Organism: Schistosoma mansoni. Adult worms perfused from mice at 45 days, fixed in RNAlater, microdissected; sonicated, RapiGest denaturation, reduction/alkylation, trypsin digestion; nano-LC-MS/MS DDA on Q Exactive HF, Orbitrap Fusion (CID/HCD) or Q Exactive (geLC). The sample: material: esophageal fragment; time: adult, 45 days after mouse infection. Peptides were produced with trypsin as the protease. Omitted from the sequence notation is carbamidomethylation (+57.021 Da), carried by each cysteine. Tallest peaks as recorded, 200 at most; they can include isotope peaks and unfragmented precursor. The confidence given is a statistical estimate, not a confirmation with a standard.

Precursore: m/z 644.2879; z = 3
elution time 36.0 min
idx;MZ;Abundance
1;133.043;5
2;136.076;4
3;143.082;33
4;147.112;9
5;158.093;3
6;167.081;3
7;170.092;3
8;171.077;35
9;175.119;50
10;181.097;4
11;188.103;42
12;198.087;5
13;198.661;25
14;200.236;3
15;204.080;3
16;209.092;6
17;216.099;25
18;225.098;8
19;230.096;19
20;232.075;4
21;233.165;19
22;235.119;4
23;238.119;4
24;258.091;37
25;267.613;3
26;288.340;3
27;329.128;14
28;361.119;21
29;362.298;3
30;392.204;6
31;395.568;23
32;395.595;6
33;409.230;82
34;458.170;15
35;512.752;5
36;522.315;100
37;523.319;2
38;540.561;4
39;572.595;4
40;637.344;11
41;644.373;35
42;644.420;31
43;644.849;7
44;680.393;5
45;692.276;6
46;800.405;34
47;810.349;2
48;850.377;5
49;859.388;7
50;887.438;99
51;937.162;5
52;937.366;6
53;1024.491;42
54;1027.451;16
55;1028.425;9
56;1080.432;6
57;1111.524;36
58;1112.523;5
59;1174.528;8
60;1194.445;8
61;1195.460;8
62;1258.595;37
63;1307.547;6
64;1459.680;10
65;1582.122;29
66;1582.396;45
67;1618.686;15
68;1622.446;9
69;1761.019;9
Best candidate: NTPCAEFSHSYDIPHR [0.99]
Mods: only the fixed ones; Calculated monoisotopic mass: 1929.8428 Da; Error: -0.5 ppm; Bond coverage: 11 of 15; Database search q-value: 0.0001; Source protein: SHSP domain-containing protein (A0A5K4F2Q3); Location: 310-325; Species: Schistosoma mansoni; Neutral mass: 1929.842 Da; Order not shown by the fragments: N1-T2, P3-E6
Ion assignments:
  175.12 y1
  409.23 y3
  522.32 y4
  637.34 y5
  800.41 y6
  887.44 y7
  1024.49 y8
  512.75 y8^2+
  1111.52 y9
  1258.60 y10
  572.60 y14^3+
  216.10 b2
  810.35 b14^2+
  158.09 y1-NH3
  392.20 y3-NH3
  198.09 b2-H2O
  188.10 a2
  204.08 int(CA-CO)
  225.10 int(SH)
  230.10 int(PC-CO)
  232.08 int(CA)
  235.12 int(PH)
  258.09 int(PC)
  329.13 int(PCA)
  361.12 int(CAE)
  458.17 int(PCAE)
  133.04 immonium C(cam)
  136.08 immonium Y
  523.32 y4 iso1
  1112.52 y9 iso1